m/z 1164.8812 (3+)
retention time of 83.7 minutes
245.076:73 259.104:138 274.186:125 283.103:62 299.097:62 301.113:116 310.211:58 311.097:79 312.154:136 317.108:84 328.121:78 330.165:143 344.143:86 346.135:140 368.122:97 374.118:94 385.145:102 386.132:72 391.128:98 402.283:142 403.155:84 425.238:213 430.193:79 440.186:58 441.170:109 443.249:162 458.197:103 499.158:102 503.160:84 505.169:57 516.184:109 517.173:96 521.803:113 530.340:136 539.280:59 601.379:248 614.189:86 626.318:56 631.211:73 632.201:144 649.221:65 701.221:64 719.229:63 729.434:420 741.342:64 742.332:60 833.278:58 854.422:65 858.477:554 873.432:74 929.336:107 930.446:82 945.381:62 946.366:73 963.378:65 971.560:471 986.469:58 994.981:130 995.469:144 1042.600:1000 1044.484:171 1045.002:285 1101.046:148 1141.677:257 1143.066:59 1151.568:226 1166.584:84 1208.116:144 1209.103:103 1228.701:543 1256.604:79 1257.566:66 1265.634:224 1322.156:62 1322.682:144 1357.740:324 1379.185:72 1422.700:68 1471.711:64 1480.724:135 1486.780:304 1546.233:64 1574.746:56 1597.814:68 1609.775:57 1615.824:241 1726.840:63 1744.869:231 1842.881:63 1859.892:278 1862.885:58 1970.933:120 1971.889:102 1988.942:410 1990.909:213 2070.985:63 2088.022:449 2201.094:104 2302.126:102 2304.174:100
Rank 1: GSNSGMDSNIDLTIVEDEEEESVALEQAQKVR (prob. 99%)
Molecular formula: C142H234N40O60S
Explained intensity: 76%
Source protein: Caveolae-associated protein 2 (CAVIN2, O95810)
Position in protein: 363-394
Species: Homo sapiens
Neutral mass: 3491.622 Da
Ions assigned:
245.08 internal ED
259.10 b3
274.19 y2
299.10 internal DSN-H2O
312.15 internal DLT-H2O
317.11 internal DSN
328.12 b4-H2O
330.17 internal DLT
344.14 internal VED
346.14 b4
374.12 internal EDE
385.15 b5-H2O
386.13 b5-NH3
391.13 internal SGMD
402.28 y3
403.16 b5
430.19 internal DSNI
443.25 internal IDLT
503.16 internal EDEE
516.18 b6-H2O
517.17 b6-NH3
521.80 y9²⁺
530.34 y4
601.38 y5
631.21 b7-H2O
632.20 b7-NH3
649.22 b7
719.23 b8-NH3
729.43 y6
833.28 b9-NH3
858.48 y7
930.45 y16²⁺
945.38 b10-H2O
946.37 b10-NH3
963.38 b10
971.56 y8
986.47 y17-NH3²⁺
994.98 y17²⁺
1042.60 y9
1101.05 y19²⁺
1141.68 y10
1143.07 y20-NH3²⁺
1151.57 y20²⁺
1208.12 y21²⁺
1228.70 y11
1256.60 y22-H2O²⁺
1265.63 y22²⁺
1322.16 y23²⁺
1357.74 y12
1379.19 y24²⁺
1422.70 y25²⁺
1471.71 y26-NH3²⁺
1486.78 y13
1597.81 y14-H2O
1615.82 y14
1726.84 y15-H2O
1744.87 y15
1842.88 y16-NH3
1859.89 y16
1970.93 y17-H2O
1971.89 y17-NH3
1988.94 y17
2070.99 y18-NH3
2088.02 y18
2201.09 y19
2302.13 y20

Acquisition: The sample was obtained from Homo sapiens. Sample details: clinical group: rheumatoid arthritis; material: CD14+ monocytes; method: LC-MS/MS Q Exactive. Digest: trypsin. Dissociation method: HCD.